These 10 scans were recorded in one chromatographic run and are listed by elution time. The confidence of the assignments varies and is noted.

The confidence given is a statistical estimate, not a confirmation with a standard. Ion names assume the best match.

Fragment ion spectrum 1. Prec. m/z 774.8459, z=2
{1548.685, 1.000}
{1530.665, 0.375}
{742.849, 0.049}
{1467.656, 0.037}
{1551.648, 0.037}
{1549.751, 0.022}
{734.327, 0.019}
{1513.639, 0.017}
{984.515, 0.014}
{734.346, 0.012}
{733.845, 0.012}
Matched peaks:
* 984.515 = y9
* 742.849 = p-CH4SO++
* 1548.685 = p
Call: QM[+15.9949]C[+57.0215]EHAQLSSSVR [60%]

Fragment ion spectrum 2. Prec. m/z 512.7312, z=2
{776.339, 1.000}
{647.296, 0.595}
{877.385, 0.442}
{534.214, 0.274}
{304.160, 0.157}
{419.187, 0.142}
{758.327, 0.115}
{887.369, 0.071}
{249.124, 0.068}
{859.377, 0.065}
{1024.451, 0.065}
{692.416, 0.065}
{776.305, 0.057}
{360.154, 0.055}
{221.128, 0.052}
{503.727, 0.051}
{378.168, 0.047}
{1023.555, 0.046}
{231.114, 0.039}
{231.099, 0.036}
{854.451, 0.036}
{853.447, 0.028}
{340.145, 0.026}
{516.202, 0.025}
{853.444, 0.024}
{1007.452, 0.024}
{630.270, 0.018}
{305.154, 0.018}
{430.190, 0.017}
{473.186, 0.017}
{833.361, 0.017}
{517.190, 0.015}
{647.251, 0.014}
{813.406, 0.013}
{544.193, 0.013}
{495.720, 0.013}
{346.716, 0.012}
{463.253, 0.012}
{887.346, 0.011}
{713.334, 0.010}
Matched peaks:
* 304.160 = y2 +ER
* 419.187 = y3 +D
* 534.214 = y4 +D
* 647.296 = y5 +L
* 776.339 = y6 +E
* 877.385 = y7 +T
* 249.124 = b2 +FT
* 378.168 = b3 +E
* 516.202 = y4-H2O
* 517.190 = y4-NH3
* 630.270 = y5-NH3
* 758.327 = y6-H2O
* 859.377 = y7-H2O
* 430.190 = y7-H2O++
* 231.114 = b2-H2O
* 360.154 = b3-H2O
* 221.128 = a2
* 503.727 = p-H2O++
* 1024.451 = p
* 473.186 = internal ELDD
Call: FTELDDER [99%]
Monoisotopic mass: 1023.4509 Da; Precursor error: -3.0 ppm; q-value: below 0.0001; Taxon: Akkermansia muciniphila

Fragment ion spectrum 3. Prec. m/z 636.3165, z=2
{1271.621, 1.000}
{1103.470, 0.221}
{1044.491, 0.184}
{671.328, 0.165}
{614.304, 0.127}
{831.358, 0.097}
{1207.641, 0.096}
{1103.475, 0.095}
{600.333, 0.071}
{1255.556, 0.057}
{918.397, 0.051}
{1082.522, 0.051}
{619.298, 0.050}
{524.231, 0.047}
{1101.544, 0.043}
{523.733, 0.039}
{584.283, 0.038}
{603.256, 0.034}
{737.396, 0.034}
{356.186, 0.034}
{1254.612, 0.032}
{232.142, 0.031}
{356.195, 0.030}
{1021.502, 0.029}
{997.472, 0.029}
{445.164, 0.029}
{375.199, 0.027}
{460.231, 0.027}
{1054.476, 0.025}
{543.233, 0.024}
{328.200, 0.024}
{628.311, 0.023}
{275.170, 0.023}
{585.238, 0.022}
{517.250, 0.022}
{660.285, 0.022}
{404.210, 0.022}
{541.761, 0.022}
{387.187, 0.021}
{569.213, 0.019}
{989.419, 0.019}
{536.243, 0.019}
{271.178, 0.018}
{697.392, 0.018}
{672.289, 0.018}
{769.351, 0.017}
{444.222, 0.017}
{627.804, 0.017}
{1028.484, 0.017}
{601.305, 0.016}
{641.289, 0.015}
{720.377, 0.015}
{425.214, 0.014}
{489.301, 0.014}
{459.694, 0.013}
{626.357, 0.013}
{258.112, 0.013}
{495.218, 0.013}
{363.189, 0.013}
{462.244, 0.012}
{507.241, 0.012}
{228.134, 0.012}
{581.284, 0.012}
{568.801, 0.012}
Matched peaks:
* 404.210 = y3 +QEK
* 600.333 = y5 +PV
* 737.396 = y6 +H
* 1044.491 = y8 +FC[+57.0215]
* 228.134 = b2 +NI
* 375.199 = b3 +F
* 672.289 = b5 +C[+57.0215]H
* 769.351 = b6 +P
* 387.187 = y3-NH3
* 720.377 = y6-NH3
* 627.804 = p-NH3++
* 1271.621 = p
* 628.311 = p-NH3++ M+1
Call: NIFC[+57.0215]HPVQEK [90%]
Monoisotopic mass: 1270.6128 Da; Precursor error: +4.4 ppm; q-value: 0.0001; Taxon: Akkermansia muciniphila
Another precursor seems to contribute: GLGGASC[+57.0215]GPGPMGR [z=2] - y2 232.142, y4 460.231, y5 517.250, b7 603.256, y6 614.304, y7 671.328, y8 831.358, y12 1103.470

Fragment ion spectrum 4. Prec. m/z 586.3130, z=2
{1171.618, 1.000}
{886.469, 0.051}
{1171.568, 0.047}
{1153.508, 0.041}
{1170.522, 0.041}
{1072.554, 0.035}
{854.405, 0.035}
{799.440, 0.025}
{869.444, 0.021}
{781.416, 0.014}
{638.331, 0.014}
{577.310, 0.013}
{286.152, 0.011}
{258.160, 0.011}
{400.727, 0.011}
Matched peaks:
* 799.440 = y6
* 886.469 = y7 +S
* 1072.554 = y8 +W
* 286.152 = b2 +VW
* 781.416 = y6-H2O
* 869.444 = y7-NH3
* 258.160 = a2
* 577.310 = p-H2O++
* 1171.618 = p
Call: VWSPEELRR [90%]
Monoisotopic mass: 1170.6146 Da; Precursor error: -2.7 ppm; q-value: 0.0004; Taxon: Akkermansia muciniphila

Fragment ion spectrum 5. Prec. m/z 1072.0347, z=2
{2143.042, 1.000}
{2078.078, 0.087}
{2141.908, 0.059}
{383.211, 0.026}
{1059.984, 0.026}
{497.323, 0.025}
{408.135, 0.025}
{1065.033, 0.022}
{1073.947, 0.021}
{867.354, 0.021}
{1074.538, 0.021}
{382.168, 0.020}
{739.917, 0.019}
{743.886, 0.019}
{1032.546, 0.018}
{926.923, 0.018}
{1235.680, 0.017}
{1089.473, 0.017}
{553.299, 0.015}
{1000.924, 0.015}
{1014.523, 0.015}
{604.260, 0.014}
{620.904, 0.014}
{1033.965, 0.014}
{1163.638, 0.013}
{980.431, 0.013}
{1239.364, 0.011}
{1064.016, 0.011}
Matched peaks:
* 497.323 = y4
* 1163.638 = y11
* 1014.523 = y18++
* 408.135 = b3 +DYE
* 980.431 = b8
* 604.260 = b5-CH4SO
Call: DYEIM[+15.9949]LQAPQAAQGNPKPR [60%]

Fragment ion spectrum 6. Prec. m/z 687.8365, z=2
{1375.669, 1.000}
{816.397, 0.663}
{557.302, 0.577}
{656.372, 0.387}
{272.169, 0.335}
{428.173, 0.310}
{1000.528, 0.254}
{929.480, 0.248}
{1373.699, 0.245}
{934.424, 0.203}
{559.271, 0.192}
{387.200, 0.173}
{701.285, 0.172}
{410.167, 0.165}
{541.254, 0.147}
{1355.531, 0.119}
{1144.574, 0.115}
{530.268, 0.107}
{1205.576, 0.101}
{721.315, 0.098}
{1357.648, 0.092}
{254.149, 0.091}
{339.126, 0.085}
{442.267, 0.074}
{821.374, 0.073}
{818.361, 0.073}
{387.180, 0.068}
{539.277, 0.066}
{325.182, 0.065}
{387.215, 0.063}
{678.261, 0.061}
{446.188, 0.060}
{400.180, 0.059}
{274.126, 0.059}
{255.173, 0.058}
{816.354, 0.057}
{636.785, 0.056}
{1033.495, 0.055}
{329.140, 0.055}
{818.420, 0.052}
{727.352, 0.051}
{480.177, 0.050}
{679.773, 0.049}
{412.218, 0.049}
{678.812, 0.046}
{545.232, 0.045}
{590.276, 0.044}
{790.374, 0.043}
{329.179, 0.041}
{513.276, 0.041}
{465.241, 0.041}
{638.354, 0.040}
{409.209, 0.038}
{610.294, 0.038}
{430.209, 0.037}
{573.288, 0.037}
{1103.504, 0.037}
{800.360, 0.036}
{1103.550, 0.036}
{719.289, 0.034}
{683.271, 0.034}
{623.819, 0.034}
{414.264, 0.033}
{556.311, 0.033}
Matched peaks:
* 272.169 = y2 +PR
* 387.200 = y3 +D
* 557.302 = y5 +GL
* 656.372 = y6 +V
* 816.397 = y7 +C[+57.0215]
* 929.480 = y8 +L
* 465.241 = y8++
* 1000.528 = y9 +A
* 1144.574 = y11 +GS
* 446.188 = b5
* 559.271 = b6 +L
* 719.289 = b7 +C[+57.0215]
* 818.361 = b8 +V
* 1103.504 = b11 +GLD
* 638.354 = y6-H2O
* 428.173 = b5-H2O
* 541.254 = b6-H2O
* 701.285 = b7-H2O
* 800.360 = b8-H2O
* 790.374 = a8
* 329.179 = internal GSAL
* 430.209 = internal LC[+57.0215]VG
Call: ETGSALC[+57.0215]VGLDPR [90%]
Monoisotopic mass: 1373.6609 Da; Precursor error: -1.8 ppm

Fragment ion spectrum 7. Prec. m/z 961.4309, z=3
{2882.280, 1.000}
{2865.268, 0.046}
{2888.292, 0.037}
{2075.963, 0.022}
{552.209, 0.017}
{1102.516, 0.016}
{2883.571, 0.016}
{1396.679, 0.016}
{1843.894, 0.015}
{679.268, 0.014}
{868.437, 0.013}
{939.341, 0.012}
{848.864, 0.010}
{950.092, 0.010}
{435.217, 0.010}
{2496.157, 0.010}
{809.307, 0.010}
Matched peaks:
* 868.437 = y8
* 1396.679 = y13
* 1843.894 = y17
* 552.209 = b4
* 809.307 = b6 +QE
* 2882.280 = p
Call: MQEYQEETGNLYNLEATPAEGTTHR [60%]

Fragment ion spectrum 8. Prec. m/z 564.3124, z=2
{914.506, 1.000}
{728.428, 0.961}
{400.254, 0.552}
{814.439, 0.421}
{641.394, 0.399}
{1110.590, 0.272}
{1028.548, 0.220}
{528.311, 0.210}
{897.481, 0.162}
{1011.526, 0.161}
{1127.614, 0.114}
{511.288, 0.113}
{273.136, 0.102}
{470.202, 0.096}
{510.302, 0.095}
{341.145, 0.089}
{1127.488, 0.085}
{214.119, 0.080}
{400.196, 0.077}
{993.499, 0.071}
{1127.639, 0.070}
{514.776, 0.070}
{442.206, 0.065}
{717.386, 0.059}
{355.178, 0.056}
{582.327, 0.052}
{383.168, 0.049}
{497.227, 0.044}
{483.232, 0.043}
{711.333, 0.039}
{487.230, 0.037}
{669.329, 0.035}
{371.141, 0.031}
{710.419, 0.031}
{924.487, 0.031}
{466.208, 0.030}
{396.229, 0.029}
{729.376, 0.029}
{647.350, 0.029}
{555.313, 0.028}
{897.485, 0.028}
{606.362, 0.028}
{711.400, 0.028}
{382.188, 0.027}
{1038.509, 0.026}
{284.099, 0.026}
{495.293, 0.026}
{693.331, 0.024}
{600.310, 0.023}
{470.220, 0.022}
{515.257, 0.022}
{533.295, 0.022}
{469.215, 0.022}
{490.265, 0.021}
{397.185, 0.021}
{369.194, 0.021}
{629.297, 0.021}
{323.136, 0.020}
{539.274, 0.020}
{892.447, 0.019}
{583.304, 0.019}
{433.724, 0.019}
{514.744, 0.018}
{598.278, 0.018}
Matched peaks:
* 400.254 = y4
* 528.311 = y5 +Q
* 641.394 = y6 +L
* 728.428 = y7 +S
* 914.506 = y8 +W
* 1028.548 = y9 +N
* 514.776 = y9++
* 214.119 = b2 +VN
* 400.196 = b3 +W
* 487.230 = b4 +S
* 600.310 = b5 +L
* 511.288 = y5-NH3
* 710.419 = y7-H2O
* 711.400 = y7-NH3
* 897.481 = y8-NH3
* 1011.526 = y9-NH3
* 382.188 = b3-H2O
* 383.168 = b3-NH3
* 469.215 = b4-H2O
* 470.202 = b4-NH3
* 1127.614 = p
* 515.257 = internal WSLQ
Call: VNWSLQPGVK [99%]
Monoisotopic mass: 1126.6135 Da; Precursor error: -2.9 ppm; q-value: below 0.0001; Taxon: Akkermansia muciniphila

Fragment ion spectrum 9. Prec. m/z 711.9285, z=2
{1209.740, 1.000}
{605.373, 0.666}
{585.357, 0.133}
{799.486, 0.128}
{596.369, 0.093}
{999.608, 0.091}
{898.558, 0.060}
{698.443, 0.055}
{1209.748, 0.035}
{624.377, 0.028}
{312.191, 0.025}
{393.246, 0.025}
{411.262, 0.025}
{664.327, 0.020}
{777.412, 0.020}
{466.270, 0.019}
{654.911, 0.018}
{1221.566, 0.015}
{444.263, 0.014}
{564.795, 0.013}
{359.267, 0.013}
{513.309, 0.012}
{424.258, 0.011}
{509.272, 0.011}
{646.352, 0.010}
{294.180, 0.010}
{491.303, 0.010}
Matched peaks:
* 359.267 = y3 +LVK
* 585.357 = y5 +PE
* 698.443 = y6 +L
* 799.486 = y7 +T
* 898.558 = y8 +V
* 999.608 = y9 +T
* 1209.748 = y11 +PL
* 605.373 = y11++
* 654.911 = y12++ +V
* 424.258 = b4
* 624.377 = b6 +TV
* 491.303 = y9-H2O++
* 596.369 = y11-H2O++
* 294.180 = internal PLT-H2O
* 312.191 = internal PLT
* 411.262 = internal VPLT
Call: NVPLTVTLPELVK [99%]
Monoisotopic mass: 1421.8494 Da; Precursor error: -4.9 ppm; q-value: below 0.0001; Taxon: Akkermansia muciniphila

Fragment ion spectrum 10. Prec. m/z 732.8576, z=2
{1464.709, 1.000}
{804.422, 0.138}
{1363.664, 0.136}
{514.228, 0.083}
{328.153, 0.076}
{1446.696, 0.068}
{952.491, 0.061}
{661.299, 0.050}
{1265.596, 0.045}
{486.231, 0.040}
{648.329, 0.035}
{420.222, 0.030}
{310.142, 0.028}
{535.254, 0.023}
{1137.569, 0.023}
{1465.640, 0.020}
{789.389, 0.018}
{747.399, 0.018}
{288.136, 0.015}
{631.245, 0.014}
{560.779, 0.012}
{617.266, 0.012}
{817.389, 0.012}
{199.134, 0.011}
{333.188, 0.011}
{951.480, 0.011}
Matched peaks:
* 333.188 = y2 +WK
* 420.222 = y3 +S
* 535.254 = y4 +D
* 648.329 = y5 +I
* 747.399 = y6 +V
* 804.422 = y7 +G
* 951.480 = y8 +F
* 1137.569 = y9 +W
* 1363.664 = y11 +PE
* 328.153 = b3 +TPE
* 514.228 = b4 +W
* 661.299 = b5 +F
* 817.389 = b7 +GV
* 560.779 = y9-NH3++
* 310.142 = b3-H2O
* 486.231 = a4
* 789.389 = a7
* 1464.709 = p
* 617.266 = internal PEWFG
Call: TPEWFGVIDSWK [99%]
Monoisotopic mass: 1463.7085 Da; Precursor error: -5.4 ppm; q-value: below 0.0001; Taxon: Akkermansia muciniphila

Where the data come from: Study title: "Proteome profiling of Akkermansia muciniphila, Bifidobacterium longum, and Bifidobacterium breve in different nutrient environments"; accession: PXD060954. The sample was prepared from Akkermansia muciniphila ATCC BAA-835. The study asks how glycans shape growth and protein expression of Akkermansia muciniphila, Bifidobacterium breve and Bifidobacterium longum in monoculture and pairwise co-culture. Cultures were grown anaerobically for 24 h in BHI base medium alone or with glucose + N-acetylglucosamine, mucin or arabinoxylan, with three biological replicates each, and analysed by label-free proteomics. Cell pellets lysed in 8 M urea, reduced, FASP alkylation and trypsin digestion, C18 ZipTip desalting; nanoElute C18 (25 cm Aurora) separation on a timsTOF Pro in positive DDA-PASEF mode; spectral counting (NSAF) quantification. Experimental condition: strain: ATCC BAA-835; treatment: monoculture; medium: BHI base medium; material: cell pellet; time: 24 h. The protease used was trypsin. Which instrument? timsTOF Pro.